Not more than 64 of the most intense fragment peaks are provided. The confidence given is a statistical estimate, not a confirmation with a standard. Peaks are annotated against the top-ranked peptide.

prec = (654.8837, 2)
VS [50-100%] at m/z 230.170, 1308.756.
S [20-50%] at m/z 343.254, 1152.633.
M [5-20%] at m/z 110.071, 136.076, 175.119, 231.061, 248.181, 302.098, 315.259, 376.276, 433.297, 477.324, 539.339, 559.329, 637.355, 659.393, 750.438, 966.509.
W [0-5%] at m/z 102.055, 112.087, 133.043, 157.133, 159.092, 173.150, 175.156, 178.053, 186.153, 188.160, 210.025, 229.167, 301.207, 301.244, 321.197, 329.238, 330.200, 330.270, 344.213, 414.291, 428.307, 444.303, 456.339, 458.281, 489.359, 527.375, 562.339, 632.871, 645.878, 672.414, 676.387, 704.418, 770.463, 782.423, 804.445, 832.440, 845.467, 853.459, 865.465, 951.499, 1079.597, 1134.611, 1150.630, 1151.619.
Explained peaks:
y1 +K[TMT6plex]: 376.276
y2 +T: 477.324
y3 +C[Carbamidomethyl]: 637.355
y4 +L: 750.438
y5 +D: 865.465
y6 +T: 966.509
b1 +[TMT6plex]-L: 343.254
b2 +T: 444.303
b3 +D: 559.329
b4 +L: 672.414
b5 +C[Carbamidomethyl]: 832.440
a1: 315.259
a5: 804.445
prec-H2O²⁺: 645.878
prec: 1308.756
C(cam) immonium: 133.043
intact tag: 230.170
Rank 1: [TMT6plex]-LTDLC[Carbamidomethyl]TK[TMT6plex] (confidence 99%)
Modifications: a TMT 6/10/11-plex tag on the N-terminus, carbamidomethylation on C5 and a TMT 6/10/11-plex tag on K7 | Chemical formula: C51[13C]8H103N11[15N]2O17S | Theoretical neutral mass: 1307.7525 Da | Source protein: LETM1 domain-containing protein 1 (LETMD1, Q6P1Q0) | Taxon: Homo sapiens

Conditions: Organism of origin: Homo sapiens. Sample details: material: esophageal biopsy; multiplexed: Barrett's esophagus, paired adjacent normal and non-Barrett's control biopsies. Digestion was done with trypsin. Acquisition was done on Q Exactive HF-X. Peaks come from MaxQuant's processed lists, in which most multiply charged fragments are given as 1+.